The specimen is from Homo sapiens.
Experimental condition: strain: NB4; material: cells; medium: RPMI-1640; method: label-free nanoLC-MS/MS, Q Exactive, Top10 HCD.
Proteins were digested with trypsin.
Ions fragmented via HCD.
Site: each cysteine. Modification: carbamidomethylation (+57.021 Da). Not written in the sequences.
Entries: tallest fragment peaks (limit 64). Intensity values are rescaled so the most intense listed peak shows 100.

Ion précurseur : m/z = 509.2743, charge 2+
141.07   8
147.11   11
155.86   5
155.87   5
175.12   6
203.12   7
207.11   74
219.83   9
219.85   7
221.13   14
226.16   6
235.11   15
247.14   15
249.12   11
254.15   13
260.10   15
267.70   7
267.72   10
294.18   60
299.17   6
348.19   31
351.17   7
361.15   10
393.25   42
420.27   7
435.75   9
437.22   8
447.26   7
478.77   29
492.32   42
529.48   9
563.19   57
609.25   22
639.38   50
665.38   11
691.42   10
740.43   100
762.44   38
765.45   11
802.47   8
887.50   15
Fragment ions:
147.11  y1 +K
294.18  y2 +F
393.25  y3 +V
492.32  y4 +V
639.38  y5 +F
740.43  y6 +T
887.50  y7 +F
260.10  b2-H2O
361.15  b3-H2O
351.17  a3
221.13  internal-FT-CO
247.14  internal-FV
249.12  internal-FT
348.19  internal-TFV
447.26  internal-TFVV
Top candidate: [Carbamyl]-SFTFVVFK
Estimated probability: 0.99
Precursor mass error: +0.9 ppm
Explained intensity: 52%
Bond coverage: 7 of 7
Organism: Homo sapiens